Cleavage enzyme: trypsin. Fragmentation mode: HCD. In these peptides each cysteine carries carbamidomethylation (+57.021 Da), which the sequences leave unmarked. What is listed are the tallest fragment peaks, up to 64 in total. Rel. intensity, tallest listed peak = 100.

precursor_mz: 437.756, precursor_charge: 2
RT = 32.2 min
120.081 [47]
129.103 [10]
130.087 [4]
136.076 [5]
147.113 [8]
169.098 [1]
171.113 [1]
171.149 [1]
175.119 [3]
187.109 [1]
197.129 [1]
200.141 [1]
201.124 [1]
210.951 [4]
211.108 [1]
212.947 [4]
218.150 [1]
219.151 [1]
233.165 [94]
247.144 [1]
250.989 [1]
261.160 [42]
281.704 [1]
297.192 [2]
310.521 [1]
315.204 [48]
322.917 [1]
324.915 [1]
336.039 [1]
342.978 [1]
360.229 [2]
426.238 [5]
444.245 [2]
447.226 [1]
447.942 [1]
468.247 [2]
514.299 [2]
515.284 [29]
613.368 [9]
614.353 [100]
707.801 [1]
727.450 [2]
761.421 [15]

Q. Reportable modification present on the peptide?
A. Yes, list deamidation on Q5.

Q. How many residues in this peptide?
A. A total of 8 residues.

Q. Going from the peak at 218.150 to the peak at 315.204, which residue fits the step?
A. Peak-to-peak difference 97.054; matches proline (P), residue mass 97.053.

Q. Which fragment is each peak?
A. 120.08 (Imm-F) | 129.10 (y1-H2O) | 130.09 (y1-NH3) | 147.11 (y1) | 169.10 (internal PA) | 171.11 (internal VA) | 200.14 (y2-H2O) | 201.12 (y2-NH3) | 218.15 (y2) | 219.15 (internal FV-CO) | 233.17 (a2) | 247.14 (internal FV) | 261.16 (b2) | 297.19 (y3-H2O) | 315.20 (y3) | 360.23 (b3) | 426.24 (y4-H2O) | 444.25 (y4) | 447.23 (internal FVAQ[Deamidated]) | 515.28 (y5) | 614.35 (y6) | 761.42 (y7)

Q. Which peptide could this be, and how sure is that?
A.
1. LFVAQ[Deamidated]PAK, probability 99%